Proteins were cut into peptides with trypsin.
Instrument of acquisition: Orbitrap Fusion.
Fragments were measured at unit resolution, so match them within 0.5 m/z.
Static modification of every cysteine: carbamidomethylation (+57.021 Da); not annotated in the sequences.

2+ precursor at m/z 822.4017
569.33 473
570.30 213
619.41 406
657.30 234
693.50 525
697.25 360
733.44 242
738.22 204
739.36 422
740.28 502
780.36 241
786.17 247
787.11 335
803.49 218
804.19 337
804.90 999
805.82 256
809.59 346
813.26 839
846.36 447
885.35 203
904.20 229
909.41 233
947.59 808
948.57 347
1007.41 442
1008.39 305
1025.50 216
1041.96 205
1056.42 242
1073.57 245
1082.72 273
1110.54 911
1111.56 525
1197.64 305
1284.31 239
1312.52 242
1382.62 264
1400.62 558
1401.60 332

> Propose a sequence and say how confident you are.
EEFQYTNIFEVPK (99%)

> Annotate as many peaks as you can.
619.41	y(5)
693.50	y(11)++
697.25	b(5)
780.36	b(6)-H2O
813.26	parent-H2O++
846.36	y(7)
947.59	y(8)
948.57	y(8) isotope
1007.41	b(8)-H2O
1008.39	b(8)-H2O isotope
1025.50	b(8)
1110.54	y(9)
1111.56	y(9) isotope
1382.62	b(11)-H2O
1400.62	b(11)
1401.60	b(11) isotope

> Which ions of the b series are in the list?
b5, b8 and b11.

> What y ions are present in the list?
y5, y7, y8, y9 and y11.

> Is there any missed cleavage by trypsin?
Missed cleavages: none.